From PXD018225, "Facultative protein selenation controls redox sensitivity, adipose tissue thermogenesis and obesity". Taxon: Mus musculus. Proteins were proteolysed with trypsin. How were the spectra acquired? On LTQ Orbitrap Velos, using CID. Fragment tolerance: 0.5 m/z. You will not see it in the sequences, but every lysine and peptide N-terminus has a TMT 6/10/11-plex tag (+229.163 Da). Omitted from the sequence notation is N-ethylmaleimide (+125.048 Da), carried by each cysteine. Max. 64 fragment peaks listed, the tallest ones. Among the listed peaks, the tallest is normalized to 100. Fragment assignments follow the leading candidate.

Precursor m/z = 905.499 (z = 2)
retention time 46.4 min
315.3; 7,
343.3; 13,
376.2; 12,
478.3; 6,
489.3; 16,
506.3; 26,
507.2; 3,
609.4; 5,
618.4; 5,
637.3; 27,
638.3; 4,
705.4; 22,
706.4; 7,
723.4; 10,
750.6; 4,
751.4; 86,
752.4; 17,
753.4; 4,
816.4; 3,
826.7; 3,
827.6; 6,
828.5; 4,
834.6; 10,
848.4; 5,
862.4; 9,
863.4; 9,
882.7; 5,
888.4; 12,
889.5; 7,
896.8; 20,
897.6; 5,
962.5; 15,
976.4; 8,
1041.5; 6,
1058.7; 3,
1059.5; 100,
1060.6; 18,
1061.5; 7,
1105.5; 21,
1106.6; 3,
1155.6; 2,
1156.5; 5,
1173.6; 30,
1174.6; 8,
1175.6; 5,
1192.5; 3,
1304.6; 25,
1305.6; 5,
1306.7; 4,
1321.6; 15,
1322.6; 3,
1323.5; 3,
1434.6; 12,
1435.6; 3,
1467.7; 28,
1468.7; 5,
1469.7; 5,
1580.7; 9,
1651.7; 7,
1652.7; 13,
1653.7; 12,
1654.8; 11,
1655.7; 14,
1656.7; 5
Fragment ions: 315.3 a1, 343.3 b1, 376.2 y1, 478.3 a2, 489.3 y2, 506.3 b2, 507.2 b2 M+1, 609.4 a3, 618.4 y3, 637.3 b3, 638.3 b3 M+1, 705.4 y4, 706.4 y4 M+1, 723.4 a4, 751.4 b4, 752.4 b4 M+1, 816.4 y5-H2O, 834.6 y5, 848.4 b5, 888.4 b6-NH3, 889.5 b6-NH3 M+1, 896.8 p-H2O^2, 962.5 y7, 976.4 b7, 1041.5 y8-H2O, 1059.5 y8, 1060.6 y8 M+1, 1105.5 b8, 1106.6 b8 M+1, 1155.6 y9-H2O, 1156.5 y9-NH3, 1173.6 y9, 1192.5 b9, 1304.6 y10 or b10-NH3, 1321.6 b10, 1322.6 b10 M+1, 1434.6 b11, 1435.6 b11 M+1, 1467.7 y11, 1468.7 y11 M+1
ID: LYMNPGAESELK
Confidence: 0.99
Modified residues: only the fixed ones
Calculated monoisotopic mass: 1808.9748 Da
Protein match: Intermembrane lipid transfer protein VPS13C (Vps13c, Q8BX70)
Observed mass: 1808.983 Da